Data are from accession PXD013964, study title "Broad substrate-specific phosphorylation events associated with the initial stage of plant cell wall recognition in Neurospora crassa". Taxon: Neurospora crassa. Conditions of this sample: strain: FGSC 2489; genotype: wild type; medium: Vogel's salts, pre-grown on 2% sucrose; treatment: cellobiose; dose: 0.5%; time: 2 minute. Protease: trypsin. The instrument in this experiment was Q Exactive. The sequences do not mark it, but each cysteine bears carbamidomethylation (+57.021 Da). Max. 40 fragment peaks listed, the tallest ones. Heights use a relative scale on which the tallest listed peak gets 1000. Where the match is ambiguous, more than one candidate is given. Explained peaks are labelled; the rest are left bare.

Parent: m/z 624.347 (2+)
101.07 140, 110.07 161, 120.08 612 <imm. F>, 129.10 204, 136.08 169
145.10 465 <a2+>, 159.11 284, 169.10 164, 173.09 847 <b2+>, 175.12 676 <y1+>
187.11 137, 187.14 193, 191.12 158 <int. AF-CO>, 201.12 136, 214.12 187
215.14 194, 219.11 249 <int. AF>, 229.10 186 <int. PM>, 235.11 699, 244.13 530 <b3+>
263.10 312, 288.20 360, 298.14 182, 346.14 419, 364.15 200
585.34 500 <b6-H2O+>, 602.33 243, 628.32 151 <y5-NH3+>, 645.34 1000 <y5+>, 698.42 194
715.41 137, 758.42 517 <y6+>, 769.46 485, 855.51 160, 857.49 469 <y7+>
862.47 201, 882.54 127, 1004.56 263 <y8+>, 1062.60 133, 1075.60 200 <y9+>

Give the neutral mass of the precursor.
First m/z − 1.00728, then × 2: 1246.679 Da.

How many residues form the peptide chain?
It has 11 residues.

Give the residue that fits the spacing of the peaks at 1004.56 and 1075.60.
Between the peaks lies a gap of 71.04, matching alanine (A), for which the residue mass is 71.04.

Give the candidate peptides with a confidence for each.
* TAAFVIPMIER (99%)

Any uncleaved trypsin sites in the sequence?
The peptide contains none.